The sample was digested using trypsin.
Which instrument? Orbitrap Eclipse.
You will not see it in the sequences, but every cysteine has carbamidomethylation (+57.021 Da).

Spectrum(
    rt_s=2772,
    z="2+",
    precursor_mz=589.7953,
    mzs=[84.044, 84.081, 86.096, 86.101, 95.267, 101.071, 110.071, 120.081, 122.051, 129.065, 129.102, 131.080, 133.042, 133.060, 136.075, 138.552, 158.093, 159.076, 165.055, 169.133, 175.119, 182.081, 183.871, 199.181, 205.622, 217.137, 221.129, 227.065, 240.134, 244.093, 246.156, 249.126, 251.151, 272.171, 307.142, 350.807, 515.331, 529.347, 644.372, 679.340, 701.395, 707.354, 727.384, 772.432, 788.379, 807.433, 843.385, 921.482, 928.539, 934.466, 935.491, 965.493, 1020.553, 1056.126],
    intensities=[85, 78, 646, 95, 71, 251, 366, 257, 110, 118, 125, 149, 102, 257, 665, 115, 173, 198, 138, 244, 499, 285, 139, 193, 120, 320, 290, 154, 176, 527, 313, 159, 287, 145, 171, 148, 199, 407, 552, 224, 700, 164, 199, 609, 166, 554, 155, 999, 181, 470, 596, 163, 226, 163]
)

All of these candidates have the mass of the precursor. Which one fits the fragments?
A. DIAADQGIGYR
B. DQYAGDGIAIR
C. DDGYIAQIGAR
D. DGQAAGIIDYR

Select B (DQYAGDGIAIR). A count of matched b and y ions gives 1 for A, 7 for B, 2 for C and 2 for D.

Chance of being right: 99%
Assigned peaks: 84.044: immonium Q-NH3, 86.096: immonium L/I, 101.071: immonium Q, 136.075: immonium Y, 158.093: y1-NH3, 175.119: y1, 227.065: b2-NH3, 244.093: b2, 529.347: y5, 644.372: y6, 701.395: y7, 772.432: y8, 935.491: y9